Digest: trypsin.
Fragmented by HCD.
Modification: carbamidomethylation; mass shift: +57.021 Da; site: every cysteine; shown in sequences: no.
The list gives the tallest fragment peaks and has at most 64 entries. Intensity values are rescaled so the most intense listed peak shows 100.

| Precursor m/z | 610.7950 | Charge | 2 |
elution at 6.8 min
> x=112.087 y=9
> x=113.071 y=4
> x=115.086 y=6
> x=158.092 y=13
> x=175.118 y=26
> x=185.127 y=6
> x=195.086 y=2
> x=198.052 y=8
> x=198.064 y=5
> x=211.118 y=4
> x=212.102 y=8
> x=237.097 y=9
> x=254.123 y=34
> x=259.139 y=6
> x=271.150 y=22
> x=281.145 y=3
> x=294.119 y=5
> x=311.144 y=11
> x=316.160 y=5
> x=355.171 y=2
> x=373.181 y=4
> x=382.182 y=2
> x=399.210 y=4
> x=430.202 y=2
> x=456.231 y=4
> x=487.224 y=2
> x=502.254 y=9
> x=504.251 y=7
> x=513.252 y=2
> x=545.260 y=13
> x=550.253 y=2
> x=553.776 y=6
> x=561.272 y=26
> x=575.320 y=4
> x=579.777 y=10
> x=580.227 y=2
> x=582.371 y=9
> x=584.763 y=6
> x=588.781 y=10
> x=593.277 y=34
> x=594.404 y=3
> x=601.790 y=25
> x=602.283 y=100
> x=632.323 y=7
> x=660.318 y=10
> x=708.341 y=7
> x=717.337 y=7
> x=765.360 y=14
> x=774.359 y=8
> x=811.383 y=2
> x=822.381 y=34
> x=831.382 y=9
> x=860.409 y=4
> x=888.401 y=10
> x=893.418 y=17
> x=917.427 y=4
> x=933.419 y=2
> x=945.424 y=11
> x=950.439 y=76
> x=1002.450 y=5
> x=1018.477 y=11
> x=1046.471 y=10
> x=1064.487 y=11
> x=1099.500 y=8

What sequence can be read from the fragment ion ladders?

The uncharged mass of the precursor at m/z 610.7950 (2+) is 1219.575 Da.

y fragments, read from the C-terminus, starting with one water and one proton (19.018):
y1 175.118: +156.100 = R
y? 504.251: +329.133 = a gap that this step does not resolve
y? 561.272: +57.021 = G
y? 708.341: +147.069 = F
y? 765.360: +57.019 = G
y? 822.381: +57.021 = G
y? 893.418: +71.037 = A
y? 950.439: +57.021 = G
From the last y ion to the intact peptide (MH+): 270.14 = a gap that may be N + R (this step gives no order)

Take a proton (1.007) as the start and read the b series from the N-terminus:
b2 271.150: +270.143 = a gap that may be N + R (this step gives no order)
b? 399.210: +128.060 = a gap that may be Q, or A + G (this step gives no order)
b? 456.231: +57.021 = G
b? 513.252: +57.021 = G
b? 660.318: +147.066 = F
b? 717.337: +57.019 = G
b? 774.359: +57.022 = G
b? 831.382: +57.023 = G
b? 888.401: +57.019 = G
b? 945.424: +57.023 = G
b? 1046.471: +101.047 = T
Beyond the last b ion, up to the whole peptide (MH+, less water): 156.10 = R

So far the sequence reads <270.143>GAGGFGGGGGTR, with masses in place of the unread parts.

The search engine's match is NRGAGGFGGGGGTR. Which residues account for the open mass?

The gap of 270.143 is NR, calculated 270.144.
Calculated mass 1219.581 Da; observed 1219.575 Da.

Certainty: 99%
Fragment matches: immonium R-NH3 at 112.09, y1-NH3+ at 158.09, y1+ at 175.12, b2-NH3+ at 254.12, y2-NH3+ at 259.14, b2+ at 271.15, b3-NH3+ at 311.14, y3-NH3+ at 316.16, y4-NH3+ at 373.18, b4-NH3+ at 382.18, b4+ at 399.21, y5-NH3+ at 430.20, b5+ at 456.23, y6-NH3+ at 487.22, y6+ at 504.25, b6+ at 513.25, y13-NH3++ at 545.26, y13++ at 553.78, y7+ at 561.27, p-H2O++ at 601.79, p-NH3++ at 602.28, a7+ at 632.32, b7+ at 660.32, y8+ at 708.34, b8+ at 717.34, y9+ at 765.36, b9+ at 774.36, y10+ at 822.38, b10+ at 831.38, a11+ at 860.41, b11+ at 888.40, y11+ at 893.42, a12+ at 917.43, y12-NH3+ at 933.42, b12+ at 945.42, y12+ at 950.44, a13+ at 1018.48, b13+ at 1046.47